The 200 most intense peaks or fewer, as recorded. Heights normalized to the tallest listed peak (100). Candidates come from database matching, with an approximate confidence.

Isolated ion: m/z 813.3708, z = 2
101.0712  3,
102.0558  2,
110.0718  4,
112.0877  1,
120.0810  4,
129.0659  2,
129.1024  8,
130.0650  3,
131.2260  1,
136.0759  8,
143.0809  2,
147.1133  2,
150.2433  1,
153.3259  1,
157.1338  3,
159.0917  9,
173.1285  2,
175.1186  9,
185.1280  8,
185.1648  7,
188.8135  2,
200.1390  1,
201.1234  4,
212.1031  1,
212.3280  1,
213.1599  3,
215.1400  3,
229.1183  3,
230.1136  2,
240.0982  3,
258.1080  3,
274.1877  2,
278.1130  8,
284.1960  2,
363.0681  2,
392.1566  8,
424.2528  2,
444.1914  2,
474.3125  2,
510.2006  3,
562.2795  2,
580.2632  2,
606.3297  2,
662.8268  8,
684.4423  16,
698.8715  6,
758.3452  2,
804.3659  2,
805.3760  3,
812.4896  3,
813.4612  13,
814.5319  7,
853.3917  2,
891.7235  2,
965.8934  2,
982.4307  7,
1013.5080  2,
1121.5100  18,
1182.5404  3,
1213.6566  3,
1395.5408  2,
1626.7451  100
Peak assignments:
147.11,y1 +K
580.26,y4 +C(+57.02)C(+57.02)I
853.39,y7 +SSV
982.43,y8 +E
1182.54,y10 +TV
258.11,b2 +QE
444.19,b3 +W
129.10,y1-H2O
240.10,b2-H2O
101.07,a1
230.11,a2
804.37,precursor-H2O++
102.06,imm(E)
159.09,imm(W)
Likeliest peptide: QEWTVESSVC(+57.02)C(+57.02)IK (0.90)
Molecular formula: C68H108N18O24S2
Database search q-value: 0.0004
Source protein: Intraflagellar transport protein 122 homolog (Tb10.70.1660, Q38B65)
Protein positions: 408-420
Protein's organism: Trypanosoma brucei
Measured neutral mass: 1624.727 Da
Order taken from the database: Q1-E2, T4-V5, S7-V9, C10-I12

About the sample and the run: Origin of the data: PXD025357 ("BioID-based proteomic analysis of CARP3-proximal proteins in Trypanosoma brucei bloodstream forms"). The analysed material came from Trypanosoma brucei. Sample conditions: material: cells; time: bloodstream form. The protein sample was treated with trypsin for digestion. The spectra were recorded on Q Exactive. Where isotope peaks gave a fragment's charge, it was converted to its singly charged m/z.